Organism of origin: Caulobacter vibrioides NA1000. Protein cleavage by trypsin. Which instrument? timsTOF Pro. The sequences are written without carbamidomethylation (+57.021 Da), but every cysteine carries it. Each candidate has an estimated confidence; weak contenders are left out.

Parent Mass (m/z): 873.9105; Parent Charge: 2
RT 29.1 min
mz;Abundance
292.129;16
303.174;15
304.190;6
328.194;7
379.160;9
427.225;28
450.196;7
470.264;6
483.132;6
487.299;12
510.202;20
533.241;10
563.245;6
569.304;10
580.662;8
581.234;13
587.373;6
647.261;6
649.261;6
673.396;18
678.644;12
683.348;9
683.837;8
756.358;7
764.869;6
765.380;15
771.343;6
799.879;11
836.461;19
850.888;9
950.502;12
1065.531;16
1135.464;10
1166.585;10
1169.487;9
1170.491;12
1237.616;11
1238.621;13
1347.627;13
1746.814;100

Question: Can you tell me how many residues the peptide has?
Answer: The peptide has 16 residues.

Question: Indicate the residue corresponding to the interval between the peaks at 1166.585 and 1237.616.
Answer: Observed 71.031, residue mass 71.037, matched to alanine (A).

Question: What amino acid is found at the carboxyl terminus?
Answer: Arginine, written R.

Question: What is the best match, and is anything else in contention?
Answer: MSYQATDNYSVAIGAR [firm, 99%]

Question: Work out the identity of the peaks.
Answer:
m/z 303.174: y3
m/z 379.160: int. SYQ
m/z 450.196: int. SYQA
m/z 470.264: y5-NH3
m/z 487.299: y5
m/z 510.202: b4
m/z 581.234: b5
m/z 673.396: y7
m/z 683.348: y13²⁺
m/z 756.358: y14-NH3²⁺
m/z 764.869: y14²⁺
m/z 799.879: y15-NH3²⁺
m/z 836.461: y8
m/z 950.502: y9
m/z 1065.531: y10
m/z 1166.585: y11
m/z 1237.616: y12
m/z 1238.621: y12 13C
m/z 1746.814: p

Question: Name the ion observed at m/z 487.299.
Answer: The peak at m/z 487.299 comes from y5, that is, the last 5 residues (AIGAR), charge 1+.

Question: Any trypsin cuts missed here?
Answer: No site was missed.

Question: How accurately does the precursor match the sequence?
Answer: +1.2 ppm, based on a calculated m/z of 873.9094.

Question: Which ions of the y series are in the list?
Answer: y3, y5, y7, y8, y9, y10, y11, y12, y13 and y14.